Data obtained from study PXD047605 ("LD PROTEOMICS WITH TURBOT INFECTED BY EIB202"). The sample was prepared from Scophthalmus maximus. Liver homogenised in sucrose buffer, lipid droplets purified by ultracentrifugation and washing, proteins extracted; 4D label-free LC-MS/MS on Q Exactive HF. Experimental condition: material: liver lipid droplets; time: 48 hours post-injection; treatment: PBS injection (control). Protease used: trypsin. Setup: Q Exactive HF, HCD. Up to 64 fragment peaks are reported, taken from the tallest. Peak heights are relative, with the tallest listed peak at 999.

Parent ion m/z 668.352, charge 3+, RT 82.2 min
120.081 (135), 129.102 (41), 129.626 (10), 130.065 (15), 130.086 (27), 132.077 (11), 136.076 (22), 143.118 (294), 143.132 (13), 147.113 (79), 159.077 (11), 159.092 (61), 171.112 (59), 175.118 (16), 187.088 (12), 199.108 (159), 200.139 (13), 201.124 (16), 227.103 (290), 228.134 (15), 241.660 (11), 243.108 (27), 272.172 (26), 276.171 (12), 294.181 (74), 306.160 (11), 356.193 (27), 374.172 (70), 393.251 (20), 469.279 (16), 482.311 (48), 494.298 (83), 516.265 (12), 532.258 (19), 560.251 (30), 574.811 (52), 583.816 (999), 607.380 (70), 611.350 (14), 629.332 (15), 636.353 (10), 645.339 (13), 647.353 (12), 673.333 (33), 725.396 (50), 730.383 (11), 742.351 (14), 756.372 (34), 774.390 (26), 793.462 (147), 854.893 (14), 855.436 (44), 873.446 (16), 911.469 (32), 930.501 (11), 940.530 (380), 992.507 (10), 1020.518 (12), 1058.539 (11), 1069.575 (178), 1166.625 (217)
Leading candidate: NQLLLEFSFWNEPLPR
Certainty: very likely
Mods: none
Molecular formula: C95H139N23O25
Calculated mass: 2002.0312 Da
Intensity explained: 11%
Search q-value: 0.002
Precursor neutral mass: 2002.034 Da
Order not shown by the fragments: N1-Q2, L5-S8, P13-L14
Fragment annotation: imm(F) = 120.081; imm(W) = 159.092; y1 = 175.118; y4^2 = 241.660; b2 = 243.108; y2 = 272.172; b3 = 356.193; b4 = 469.279; y4 = 482.311; y5 = 611.350; y6 = 725.396; y7 = 911.469; y8 = 1058.539
Apparently also in the isolation window: GIPEFWLTVFK, charge 2, m/z 668.87; its peaks: y1 = 147.113; b2 = 171.112; y2 = 294.181; y3 = 393.251; y4 = 494.298; y5 = 607.380; y6 = 793.462; y7 = 940.530; y8 = 1069.575; y9 = 1166.625